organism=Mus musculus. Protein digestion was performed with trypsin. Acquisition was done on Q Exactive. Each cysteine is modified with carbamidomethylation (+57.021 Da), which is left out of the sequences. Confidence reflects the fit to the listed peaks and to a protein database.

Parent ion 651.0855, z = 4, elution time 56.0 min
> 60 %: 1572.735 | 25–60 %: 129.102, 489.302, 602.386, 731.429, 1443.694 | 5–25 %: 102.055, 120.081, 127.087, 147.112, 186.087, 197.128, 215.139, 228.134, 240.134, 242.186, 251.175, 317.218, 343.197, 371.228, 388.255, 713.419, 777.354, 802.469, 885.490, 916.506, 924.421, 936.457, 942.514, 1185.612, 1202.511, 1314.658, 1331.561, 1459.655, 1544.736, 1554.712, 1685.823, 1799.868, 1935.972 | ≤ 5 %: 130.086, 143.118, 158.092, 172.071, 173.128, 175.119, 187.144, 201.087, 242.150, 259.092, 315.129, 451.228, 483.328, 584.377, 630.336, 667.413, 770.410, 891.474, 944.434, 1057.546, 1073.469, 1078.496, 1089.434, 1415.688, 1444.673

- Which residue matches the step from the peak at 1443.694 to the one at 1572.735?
  The difference is 129.041, which corresponds to glutamate (E), residue mass 129.043.

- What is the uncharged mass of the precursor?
  Computed: 2600.313 Da. Method: (m/z − 1.00728) × 4.

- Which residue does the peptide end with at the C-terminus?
  K = lysine.

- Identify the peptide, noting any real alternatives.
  {"IKELTERAEDEEEINAELTAK(+42.01)K": "99%"}

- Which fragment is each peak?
  E immonium 102.06, y1-H2O 129.10, y1-NH3 130.09, K(ac) immonium 143.12, y1 147.11, int NA-CO 158.09, int NA 186.09, int LT-CO 187.14, int LT-H2O 197.13, int AE 201.09, int LT 215.14, int IN 228.13, int AK(+42.01) 242.15, b2 242.19, int EE 259.09, int NAE 315.13, y2 317.22, int TAK(+42.01) 343.20, b3 371.23, y3 388.26, y4 489.30, y5-H2O 584.38, y5 602.39, y6-H2O 713.42, y6 731.43, y7 802.47, y8 916.51, b10 1185.61, b11 1314.66, b12 1443.69, a13 1544.74, b13-H2O 1554.71, b13 1572.74, b14 1685.82, b15 1799.87

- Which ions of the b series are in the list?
  b2, b3, b10, b11, b12, b13, b14 and b15.

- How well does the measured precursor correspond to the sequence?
  Error -2.0 ppm vs. calculated m/z 651.0868.

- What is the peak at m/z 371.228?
  That peak, m/z 371.228, is b3: the first 3 residues (IKE), charge 1+.